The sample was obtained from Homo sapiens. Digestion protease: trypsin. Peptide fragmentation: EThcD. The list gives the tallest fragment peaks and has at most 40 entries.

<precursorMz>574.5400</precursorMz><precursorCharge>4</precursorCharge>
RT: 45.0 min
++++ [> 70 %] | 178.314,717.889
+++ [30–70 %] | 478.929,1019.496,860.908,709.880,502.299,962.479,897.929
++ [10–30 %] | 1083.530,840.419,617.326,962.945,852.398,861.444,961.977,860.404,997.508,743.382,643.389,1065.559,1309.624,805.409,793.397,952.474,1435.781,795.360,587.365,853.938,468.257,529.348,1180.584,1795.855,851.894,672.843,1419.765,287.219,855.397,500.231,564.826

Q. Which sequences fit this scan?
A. LENKDSTFLDESPSESAGLKK - firm, 99%

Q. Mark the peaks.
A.
587.37: z6
672.84: z13^2
840.42: z16^2
897.93: z17^2
961.98: z18^2
502.30: c4
617.33: c5
805.41: c7
952.47: c8
1065.56: c9
1180.58: c10
1309.62: c11
855.40: c15^2
962.95: c18^2
1019.50: c19^2
1083.53: c20^2
1795.86: z17+H
962.48: z18^2+i

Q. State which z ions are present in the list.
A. z6, z13, z16, z17 and z18.

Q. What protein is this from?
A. Proton-coupled amino acid transporter 2 (SLC36A2, Q495M3), residues 30 to 50.

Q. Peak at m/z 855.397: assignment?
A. m/z 855.397 is c15^2: the first 15 residues (LENKDSTFLDESPSE), charge 2+.

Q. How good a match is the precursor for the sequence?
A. Error in ppm: +1.4 (calculated m/z 574.5392).